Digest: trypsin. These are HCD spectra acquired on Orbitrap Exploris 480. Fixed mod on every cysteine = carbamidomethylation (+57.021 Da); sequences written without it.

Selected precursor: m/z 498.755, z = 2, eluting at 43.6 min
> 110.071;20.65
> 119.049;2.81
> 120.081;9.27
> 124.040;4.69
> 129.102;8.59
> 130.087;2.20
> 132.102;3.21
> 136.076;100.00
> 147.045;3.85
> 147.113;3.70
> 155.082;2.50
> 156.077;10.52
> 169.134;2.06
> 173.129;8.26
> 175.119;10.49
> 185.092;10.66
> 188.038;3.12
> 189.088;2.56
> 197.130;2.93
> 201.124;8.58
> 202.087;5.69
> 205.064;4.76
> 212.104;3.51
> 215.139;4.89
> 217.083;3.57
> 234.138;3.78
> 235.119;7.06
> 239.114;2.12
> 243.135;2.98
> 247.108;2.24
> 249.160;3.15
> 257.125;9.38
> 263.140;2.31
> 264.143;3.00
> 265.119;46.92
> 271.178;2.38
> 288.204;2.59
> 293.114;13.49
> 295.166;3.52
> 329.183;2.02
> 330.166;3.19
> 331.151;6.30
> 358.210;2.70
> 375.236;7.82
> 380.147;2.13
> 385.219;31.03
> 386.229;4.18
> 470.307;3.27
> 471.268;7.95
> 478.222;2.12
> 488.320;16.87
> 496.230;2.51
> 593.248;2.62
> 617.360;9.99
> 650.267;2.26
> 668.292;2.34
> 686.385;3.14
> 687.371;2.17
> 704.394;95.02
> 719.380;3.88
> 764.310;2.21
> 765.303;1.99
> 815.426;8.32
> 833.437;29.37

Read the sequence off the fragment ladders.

The precursor has m/z 498.755 and charge 2+, which gives a neutral mass of 995.495 Da.

y series | from C-terminus | start H2O + H+ (19.018):
y1 175.119: +156.101 = R
y2 288.204: +113.085 = L/I
y3 375.236: +87.032 = S
y4 488.320: +113.084 = L/I
y5 617.360: +129.040 = E
y6 704.394: +87.034 = S
y7 833.437: +129.043 = E
Interval from the last y ion to the full peptide (MH+): 163.07 = Y

Beginning at a proton (1.007), read the b ions from the N-terminus:
b2 293.114: +292.107 = a gap that fits E + Y (order open)
b3 380.147: +87.033 = S

The peptide assignment is YESELSIR, for which the calculated mass is 995.492 Da. The ladders do not distinguish L from I.

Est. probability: 99%
Fragment ions:
* 136.08 = immonium Y
* 704.39 = y6
* 265.12 = a2
* 833.44 = y7
* 488.32 = y4
* 293.11 = b2
* 175.12 = y1
* 617.36 = y5
* 201.12 = LS internal
* 815.43 = y7-H2O
* 173.13 = LS-CO internal
* 375.24 = y3
* 215.14 = EL-CO internal
* 217.08 = ES internal
* 470.31 = y4-H2O
* 330.17 = SEL internal
* 686.39 = y6-H2O
* 243.14 = EL internal
* 358.21 = y3-NH3
* 288.20 = y2
* 189.09 = ES-CO internal
* 271.18 = y2-NH3
* 687.37 = y6-NH3
* 380.15 = b3